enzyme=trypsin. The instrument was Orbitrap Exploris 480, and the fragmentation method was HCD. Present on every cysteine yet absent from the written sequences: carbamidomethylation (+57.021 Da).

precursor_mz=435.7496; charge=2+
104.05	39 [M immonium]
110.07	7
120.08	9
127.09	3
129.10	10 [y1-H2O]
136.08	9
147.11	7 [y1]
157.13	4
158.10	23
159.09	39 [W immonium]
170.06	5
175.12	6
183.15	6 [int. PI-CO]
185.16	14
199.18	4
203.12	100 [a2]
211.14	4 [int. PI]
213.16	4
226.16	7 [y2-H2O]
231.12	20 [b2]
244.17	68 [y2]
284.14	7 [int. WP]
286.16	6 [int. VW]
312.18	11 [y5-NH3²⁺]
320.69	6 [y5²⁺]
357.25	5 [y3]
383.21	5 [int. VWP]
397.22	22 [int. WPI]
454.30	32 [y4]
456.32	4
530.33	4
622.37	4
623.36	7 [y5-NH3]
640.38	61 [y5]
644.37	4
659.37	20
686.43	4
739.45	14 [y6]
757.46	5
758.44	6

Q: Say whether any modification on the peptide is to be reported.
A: No, nothing to report.

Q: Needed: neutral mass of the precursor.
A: Applying (m/z − 1.00728) × 2 yields 869.485 Da.

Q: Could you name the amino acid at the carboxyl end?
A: K (lysine).

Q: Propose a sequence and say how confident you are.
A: MVWPIPK
ID confidence: 99%